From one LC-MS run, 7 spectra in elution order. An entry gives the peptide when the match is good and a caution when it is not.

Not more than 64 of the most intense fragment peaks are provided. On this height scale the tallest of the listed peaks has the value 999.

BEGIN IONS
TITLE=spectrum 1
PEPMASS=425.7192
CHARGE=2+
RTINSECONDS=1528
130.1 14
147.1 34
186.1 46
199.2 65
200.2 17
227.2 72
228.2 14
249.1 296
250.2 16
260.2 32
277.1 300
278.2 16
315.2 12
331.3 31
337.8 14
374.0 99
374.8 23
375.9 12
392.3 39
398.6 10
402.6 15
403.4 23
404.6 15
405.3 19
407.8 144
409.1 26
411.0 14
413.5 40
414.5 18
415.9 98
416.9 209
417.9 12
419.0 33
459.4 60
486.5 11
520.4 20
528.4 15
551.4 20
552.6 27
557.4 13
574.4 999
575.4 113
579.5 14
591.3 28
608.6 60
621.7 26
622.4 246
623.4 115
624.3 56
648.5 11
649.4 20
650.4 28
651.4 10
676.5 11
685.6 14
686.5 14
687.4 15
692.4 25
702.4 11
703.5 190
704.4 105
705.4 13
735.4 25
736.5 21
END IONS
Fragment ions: 147.1 [y1]; 249.1 [a2]; 260.2 [y2]; 277.1 [b2]; 331.3 [y3]; 374.0 [b3-H2O]; 392.3 [b3]; 416.9 [p-H2O²⁺]; 459.4 [y4]; 574.4 [y5]; 575.4 [y5 isotope]; 591.3 [b5]; 703.5 [y6]; 704.4 [b6]; 705.4 [b6 isotope]
Putative peptide: FEDQALK (confidence 95%)
Molecular formula: C38H59N9O13

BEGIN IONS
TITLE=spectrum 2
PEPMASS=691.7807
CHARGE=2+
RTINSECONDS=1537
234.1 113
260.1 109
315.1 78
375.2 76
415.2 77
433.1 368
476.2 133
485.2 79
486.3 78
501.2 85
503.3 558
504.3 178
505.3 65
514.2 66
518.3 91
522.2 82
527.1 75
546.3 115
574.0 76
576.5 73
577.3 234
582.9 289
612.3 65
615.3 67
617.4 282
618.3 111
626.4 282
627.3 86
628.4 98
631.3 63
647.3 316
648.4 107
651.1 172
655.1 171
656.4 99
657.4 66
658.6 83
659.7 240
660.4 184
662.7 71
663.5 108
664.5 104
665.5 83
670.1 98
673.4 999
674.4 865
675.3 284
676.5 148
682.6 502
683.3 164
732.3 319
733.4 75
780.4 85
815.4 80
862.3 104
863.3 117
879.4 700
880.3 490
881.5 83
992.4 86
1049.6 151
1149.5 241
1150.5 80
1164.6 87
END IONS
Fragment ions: nothing assigned
Putative peptide: no reliable match

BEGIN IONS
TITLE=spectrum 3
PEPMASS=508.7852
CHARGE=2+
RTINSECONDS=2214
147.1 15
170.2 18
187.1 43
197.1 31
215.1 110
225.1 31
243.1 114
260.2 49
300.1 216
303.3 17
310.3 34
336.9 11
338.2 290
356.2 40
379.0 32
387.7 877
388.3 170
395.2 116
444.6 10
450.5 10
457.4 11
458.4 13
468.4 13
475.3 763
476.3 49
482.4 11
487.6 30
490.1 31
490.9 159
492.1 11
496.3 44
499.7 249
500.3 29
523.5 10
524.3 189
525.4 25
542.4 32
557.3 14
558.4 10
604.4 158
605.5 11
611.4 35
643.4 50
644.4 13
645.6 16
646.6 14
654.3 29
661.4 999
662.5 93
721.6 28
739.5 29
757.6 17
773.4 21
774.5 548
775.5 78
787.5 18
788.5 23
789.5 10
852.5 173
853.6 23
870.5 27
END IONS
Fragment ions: 147.1 [y1]; 215.1 [a2]; 225.1 [b2-H2O]; 243.1 [b2]; 260.2 [y2]; 338.2 [b3-H2O]; 356.2 [b3]; 387.7 [y7²⁺]; 388.3 [y3]; 395.2 [b4-H2O]; 475.3 [y4]; 476.3 [y4 isotope]; 499.7 [p-H2O²⁺]; 524.3 [b5-H2O]; 542.4 [b5]; 604.4 [y5]; 605.5 [y5 isotope]; 611.4 [b6-H2O]; 643.4 [y6-H2O]; 661.4 [y6]; 662.5 [y6 isotope]; 739.5 [b7-H2O]; 774.5 [y7]; 775.5 [y7 isotope]; 852.5 [b8-H2O]
Putative peptide: EILGESQLK (confidence 99%)
Molecular formula: C44H77N11O16

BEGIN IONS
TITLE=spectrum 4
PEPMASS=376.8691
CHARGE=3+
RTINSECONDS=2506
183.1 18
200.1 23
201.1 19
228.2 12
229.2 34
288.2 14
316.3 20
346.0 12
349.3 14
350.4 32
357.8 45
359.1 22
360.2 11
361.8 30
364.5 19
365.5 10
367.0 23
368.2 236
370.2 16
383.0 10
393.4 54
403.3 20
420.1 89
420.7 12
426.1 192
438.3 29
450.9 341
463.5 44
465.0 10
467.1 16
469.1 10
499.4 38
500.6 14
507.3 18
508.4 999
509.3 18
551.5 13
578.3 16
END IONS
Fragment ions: 229.2 [b2]; 393.4 [y6²⁺]; 438.3 [y3]; 450.9 [y7²⁺]; 499.4 [y8-H2O²⁺]; 508.4 [y8²⁺]
Putative peptide: IDDSFLYKK (confidence 95%)
Molecular formula: C53H81N11O16

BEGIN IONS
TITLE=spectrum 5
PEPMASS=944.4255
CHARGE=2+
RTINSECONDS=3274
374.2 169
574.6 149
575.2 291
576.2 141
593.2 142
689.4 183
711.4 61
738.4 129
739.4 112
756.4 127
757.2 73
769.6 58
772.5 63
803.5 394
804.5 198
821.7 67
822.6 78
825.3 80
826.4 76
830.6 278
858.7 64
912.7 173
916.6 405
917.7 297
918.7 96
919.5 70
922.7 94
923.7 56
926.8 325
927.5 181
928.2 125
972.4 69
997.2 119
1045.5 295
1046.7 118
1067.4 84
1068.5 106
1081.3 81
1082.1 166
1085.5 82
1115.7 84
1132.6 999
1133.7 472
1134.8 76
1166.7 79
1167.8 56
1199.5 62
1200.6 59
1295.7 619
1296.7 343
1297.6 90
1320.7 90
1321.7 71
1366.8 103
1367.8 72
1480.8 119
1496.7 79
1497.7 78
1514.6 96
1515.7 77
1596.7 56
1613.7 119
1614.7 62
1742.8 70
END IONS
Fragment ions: nothing assigned
Putative peptide: no reliable match

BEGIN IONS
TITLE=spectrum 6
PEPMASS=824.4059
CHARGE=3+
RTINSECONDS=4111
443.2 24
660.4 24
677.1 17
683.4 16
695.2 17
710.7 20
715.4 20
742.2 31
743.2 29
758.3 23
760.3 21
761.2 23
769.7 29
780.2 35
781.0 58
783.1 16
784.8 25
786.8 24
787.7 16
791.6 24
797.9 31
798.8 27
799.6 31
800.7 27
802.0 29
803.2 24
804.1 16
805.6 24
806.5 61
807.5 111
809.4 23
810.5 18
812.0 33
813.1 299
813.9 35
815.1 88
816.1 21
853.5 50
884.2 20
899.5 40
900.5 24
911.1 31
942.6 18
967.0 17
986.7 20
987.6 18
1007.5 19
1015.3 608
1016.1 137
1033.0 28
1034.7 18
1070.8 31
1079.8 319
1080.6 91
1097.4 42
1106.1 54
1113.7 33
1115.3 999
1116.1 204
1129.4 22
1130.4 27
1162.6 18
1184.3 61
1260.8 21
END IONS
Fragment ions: 443.2 [b4]; 853.5 [y14²⁺]; 899.5 [y7]; 900.5 [y7 isotope]; 1015.3 [y17²⁺]; 1079.8 [y18²⁺]; 1113.7 [b10]; 1115.3 [y19²⁺]; 1129.4 [y9]
Putative peptide: NQAEPLLFSITKDDPEYYEAK (confidence 90%)
Molecular formula: C112H167N25O38

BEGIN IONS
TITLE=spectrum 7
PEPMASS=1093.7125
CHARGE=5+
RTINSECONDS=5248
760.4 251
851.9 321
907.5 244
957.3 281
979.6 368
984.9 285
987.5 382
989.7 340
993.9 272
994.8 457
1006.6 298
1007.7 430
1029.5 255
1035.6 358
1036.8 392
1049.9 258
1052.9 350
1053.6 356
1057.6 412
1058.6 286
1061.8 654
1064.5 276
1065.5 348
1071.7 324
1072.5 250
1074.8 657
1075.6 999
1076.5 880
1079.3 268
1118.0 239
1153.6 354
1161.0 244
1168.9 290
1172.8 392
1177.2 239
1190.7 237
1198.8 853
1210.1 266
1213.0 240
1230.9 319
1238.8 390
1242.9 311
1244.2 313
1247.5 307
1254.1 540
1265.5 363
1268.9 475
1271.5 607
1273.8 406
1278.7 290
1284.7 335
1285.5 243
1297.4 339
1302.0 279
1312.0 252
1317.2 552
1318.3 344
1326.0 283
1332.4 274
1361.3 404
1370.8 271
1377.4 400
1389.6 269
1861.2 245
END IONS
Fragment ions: nothing assigned
Putative peptide: no confident match

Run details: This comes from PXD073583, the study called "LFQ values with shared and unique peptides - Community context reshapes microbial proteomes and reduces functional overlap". The enzyme used for digestion was trypsin. Note that fragmentation was by CID. Fragment masses are of low resolution, good to about 0.5 m/z.